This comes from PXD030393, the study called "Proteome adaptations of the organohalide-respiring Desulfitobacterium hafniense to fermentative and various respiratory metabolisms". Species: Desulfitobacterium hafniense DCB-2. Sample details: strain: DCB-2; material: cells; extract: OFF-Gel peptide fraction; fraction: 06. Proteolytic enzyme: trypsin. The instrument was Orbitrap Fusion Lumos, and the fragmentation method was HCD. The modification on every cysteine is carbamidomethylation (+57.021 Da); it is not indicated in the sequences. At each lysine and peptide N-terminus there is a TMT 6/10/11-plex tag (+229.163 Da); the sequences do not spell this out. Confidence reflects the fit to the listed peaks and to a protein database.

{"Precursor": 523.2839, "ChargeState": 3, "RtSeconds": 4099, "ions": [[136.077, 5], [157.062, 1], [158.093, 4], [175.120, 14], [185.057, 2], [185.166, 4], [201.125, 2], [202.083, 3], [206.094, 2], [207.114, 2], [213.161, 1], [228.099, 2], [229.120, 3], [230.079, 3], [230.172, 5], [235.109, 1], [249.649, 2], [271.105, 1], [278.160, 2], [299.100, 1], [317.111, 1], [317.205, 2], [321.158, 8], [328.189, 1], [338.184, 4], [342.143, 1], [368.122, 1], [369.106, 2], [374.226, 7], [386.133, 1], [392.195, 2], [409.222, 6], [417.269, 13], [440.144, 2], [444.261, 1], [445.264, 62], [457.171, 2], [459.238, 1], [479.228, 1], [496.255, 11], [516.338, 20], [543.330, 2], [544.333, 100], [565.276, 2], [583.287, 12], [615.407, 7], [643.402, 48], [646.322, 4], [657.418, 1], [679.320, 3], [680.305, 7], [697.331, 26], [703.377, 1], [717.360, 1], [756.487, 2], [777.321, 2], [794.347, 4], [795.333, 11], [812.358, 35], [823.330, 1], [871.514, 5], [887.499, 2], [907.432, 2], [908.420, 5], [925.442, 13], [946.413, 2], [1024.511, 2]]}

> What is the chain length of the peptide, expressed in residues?
13 residues in total.

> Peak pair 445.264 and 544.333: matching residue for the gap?
The gap amounts to 99.069; the matching residue is valine (V) at residue mass 99.068.

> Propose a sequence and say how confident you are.
SGAVVIDNSSAYR
Match probability: 99%

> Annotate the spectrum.
136.077 = imm(Y) | 158.093 = y1-NH3 | 175.120 = y1 | 185.166 = internal VI-CO | 201.125 = internal ID-CO | 202.083 = internal NS | 207.114 = internal AY-CO | 213.161 = internal VI | 229.120 = internal ID | 230.079 = internal DN | 230.172 = intact tag | 235.109 = internal AY | 299.100 = internal DNS-H2O | 317.111 = internal DNS | 317.205 = b1 | 321.158 = y2-NH3 | 328.189 = internal VID | 338.184 = y2 | 374.226 = b2 | 392.195 = y3-NH3 | 409.222 = y3 | 417.269 = a3 | 445.264 = b3 | 479.228 = y4-NH3 | 496.255 = y4 | 516.338 = a4 | 544.333 = b4 | 565.276 = y5-H2O | 583.287 = y5 | 615.407 = a5 | 643.402 = b5 | 679.320 = y6-H2O | 680.305 = y6-NH3 | 697.331 = y6 | 756.487 = b6 | 794.347 = y7-H2O | 795.333 = y7-NH3 | 812.358 = y7 | 871.514 = b7 | 907.432 = y8-H2O | 908.420 = y8-NH3 | 925.442 = y8 | 1024.511 = y9